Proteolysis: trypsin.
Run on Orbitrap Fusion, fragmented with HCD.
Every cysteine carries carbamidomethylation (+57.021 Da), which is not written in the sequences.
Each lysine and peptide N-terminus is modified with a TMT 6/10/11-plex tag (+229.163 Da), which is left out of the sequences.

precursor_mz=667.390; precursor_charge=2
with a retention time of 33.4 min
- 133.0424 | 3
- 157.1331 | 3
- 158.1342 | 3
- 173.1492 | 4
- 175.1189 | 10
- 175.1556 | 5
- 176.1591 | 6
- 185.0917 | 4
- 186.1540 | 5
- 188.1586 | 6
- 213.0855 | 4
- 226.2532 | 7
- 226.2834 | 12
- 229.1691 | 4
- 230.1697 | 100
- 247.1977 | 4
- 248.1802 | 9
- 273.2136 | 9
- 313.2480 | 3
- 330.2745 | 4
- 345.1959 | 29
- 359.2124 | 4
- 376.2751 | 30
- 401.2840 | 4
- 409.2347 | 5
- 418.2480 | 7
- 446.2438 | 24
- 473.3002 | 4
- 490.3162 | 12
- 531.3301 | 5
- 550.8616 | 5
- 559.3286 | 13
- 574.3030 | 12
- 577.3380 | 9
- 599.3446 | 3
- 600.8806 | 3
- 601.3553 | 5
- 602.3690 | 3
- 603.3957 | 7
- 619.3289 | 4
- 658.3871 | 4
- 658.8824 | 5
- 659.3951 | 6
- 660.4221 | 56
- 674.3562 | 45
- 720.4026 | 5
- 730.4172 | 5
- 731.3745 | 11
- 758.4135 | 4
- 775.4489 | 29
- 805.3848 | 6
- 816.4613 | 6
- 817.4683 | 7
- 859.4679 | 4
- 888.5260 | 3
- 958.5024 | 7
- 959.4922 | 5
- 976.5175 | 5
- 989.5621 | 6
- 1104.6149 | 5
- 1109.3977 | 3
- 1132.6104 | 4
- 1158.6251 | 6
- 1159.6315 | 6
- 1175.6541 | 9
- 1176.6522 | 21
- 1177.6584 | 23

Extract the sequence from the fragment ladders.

Charge 2+ and m/z 667.390 put the neutral mass of the precursor at 1332.765 Da.

y ladder (C-terminus first), start = water + proton (19.018):
y1 376.2751: +357.2573 = K(+229.16)
y2 490.3162: +114.0411 = N
y3 603.3957: +113.0795 = L/I
y4 660.4221: +57.0264 = G
y5 775.4489: +115.0268 = tentatively D
y6 888.5260: +113.0771 = L/I
Subtracting the last y ion from MH+: 445.25 = a mass that would fit D + T, or E + S, after taking off the terminal +229.16

b ions read from the N-terminal end; the starting point is a proton (1.007):
b1 345.1959: +344.1886 = D with the terminal +229.16
b2 446.2438: +101.0479 = T
b3 559.3286: +113.0848 = L/I
b4 674.3562: +115.0276 = tentatively D
b5 731.3745: +57.0183 = G
b7 958.5024: +227.1279 = a mass that would fit A + R, or L/I + N, or Q + V
End of the b ladder to MH+ - H2O: 357.26 = K(+229.16)

These steps get as far as DTL[115.0276]GLNK, leaving the gaps open. L is written for L/I.

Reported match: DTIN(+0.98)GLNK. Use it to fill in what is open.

N(+0.98) accounts for the 115.0276 gap (calc. 115.027).
The whole peptide comes to 1332.765 Da, against 1332.765 measured.

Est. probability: 99%
Peaks accounted for:
m/z 376.2751: y1
m/z 490.3162: y2
m/z 603.3957: y3
m/z 660.4221: y4
m/z 775.4489: y5
m/z 888.5260: y6
m/z 345.1959: b1
m/z 446.2438: b2
m/z 559.3286: b3
m/z 674.3562: b4
m/z 731.3745: b5
m/z 958.5024: b7
m/z 418.2480: a2
m/z 531.3301: a3
m/z 658.3871: precursor-H2O^2+
m/z 230.1697: whole tag